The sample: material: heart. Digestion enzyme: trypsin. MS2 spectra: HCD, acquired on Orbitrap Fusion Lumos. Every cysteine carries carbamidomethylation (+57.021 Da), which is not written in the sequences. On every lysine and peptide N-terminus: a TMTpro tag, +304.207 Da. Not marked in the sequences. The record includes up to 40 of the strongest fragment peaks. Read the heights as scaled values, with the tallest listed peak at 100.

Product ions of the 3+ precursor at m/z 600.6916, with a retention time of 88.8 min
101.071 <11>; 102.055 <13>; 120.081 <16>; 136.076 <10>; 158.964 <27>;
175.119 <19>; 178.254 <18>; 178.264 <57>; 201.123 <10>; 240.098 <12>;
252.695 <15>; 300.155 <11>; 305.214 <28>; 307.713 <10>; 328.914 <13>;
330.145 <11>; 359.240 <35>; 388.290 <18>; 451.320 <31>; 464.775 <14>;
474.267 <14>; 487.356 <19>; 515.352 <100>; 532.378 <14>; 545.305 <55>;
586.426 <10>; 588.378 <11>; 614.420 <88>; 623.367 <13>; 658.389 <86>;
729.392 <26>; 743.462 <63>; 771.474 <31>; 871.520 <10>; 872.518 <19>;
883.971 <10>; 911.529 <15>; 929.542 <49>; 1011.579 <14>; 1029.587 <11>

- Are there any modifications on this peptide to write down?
  No, none.

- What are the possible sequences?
  PLVEQGTILADIAR
Est. probability: 99%

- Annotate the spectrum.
  101.07  Imm-Q
102.06  Imm-E
175.12  y1+
300.16  internal LAD
305.21  cleaved tag
359.24  y3+
474.27  y4+
487.36  a2+
515.35  b2+
545.31  y5+
586.43  a3+
614.42  b3+
658.39  y6+
743.46  b4+
771.47  y7+
871.52  b5+
872.52  y8+
929.54  y9+
1011.58  b7-H2O+
1029.59  b7+

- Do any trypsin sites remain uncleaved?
  Zero.

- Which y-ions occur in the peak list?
  y1, y3, y4, y5, y6, y7, y8 and y9.